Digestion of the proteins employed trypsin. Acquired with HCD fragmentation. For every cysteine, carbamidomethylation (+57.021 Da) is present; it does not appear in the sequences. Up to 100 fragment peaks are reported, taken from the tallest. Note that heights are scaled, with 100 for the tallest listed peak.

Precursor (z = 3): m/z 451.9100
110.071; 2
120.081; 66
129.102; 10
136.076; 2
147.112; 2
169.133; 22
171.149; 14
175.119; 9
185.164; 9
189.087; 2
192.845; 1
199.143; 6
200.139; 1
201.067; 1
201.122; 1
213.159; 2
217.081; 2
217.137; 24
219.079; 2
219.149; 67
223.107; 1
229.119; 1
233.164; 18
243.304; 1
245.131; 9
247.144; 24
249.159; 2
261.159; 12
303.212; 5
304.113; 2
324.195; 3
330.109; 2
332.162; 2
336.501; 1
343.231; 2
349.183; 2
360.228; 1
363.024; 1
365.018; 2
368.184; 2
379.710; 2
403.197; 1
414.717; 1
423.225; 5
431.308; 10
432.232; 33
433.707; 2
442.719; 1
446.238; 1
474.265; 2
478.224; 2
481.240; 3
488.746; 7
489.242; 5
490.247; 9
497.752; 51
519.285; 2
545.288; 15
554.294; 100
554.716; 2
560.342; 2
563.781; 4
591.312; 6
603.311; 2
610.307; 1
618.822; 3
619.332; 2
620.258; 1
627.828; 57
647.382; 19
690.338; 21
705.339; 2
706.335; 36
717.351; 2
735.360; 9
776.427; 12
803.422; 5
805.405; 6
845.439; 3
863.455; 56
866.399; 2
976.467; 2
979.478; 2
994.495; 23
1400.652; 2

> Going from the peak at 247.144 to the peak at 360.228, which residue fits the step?
For a gap of 113.084, the match is leucine or isoleucine (L/I), with residue mass 113.084.

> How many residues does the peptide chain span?
The peptide has 11 residues.

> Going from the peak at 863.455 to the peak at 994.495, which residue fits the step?
The residue mass of methionine (M) is 131.040, which matches the gap of 131.040.

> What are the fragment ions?
- y1, 147.112
- y2, 303.212
- y3, 431.308
- y5, 647.382
- y5++, 324.195
- y6, 776.427
- y7, 863.455
- y7++, 432.232
- y8, 994.495
- y8++, 497.752
- y9++, 554.294
- y10++, 627.828
- b2, 247.144
- b3, 360.228
- y1-H2O, 129.102
- y6-H2O++, 379.710
- y7-H2O, 845.439
- y7-H2O++, 423.225
- y8-H2O++, 488.746
- y8-NH3++, 489.242
- y9-H2O++, 545.288
- y10-H2O++, 618.822
- a2, 219.149
- parent-NH3+++, 446.238
- SE-CO internal, 189.087
- MS-H2O internal, 201.067
- SE internal, 217.081
- LM-CO internal, 217.137
- MS internal, 219.079
- FL-CO internal, 233.164
- LM internal, 245.131
- FL internal, 261.159
- SES internal, 304.113
- LMS internal, 332.162
- F immonium, 120.081

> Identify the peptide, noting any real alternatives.
VFLMSESEKRK
How sure: 0.99
Alternatives: n/a

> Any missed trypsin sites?
After K9 and R10; 2 in total.

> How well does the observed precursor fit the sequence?
m/z (calc) = 451.9114; error = -3.0 ppm.

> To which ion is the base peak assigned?
m/z: 554.294 | Ion: y9++ | Description: the last 9 residues (LMSESEKRK), charge 2+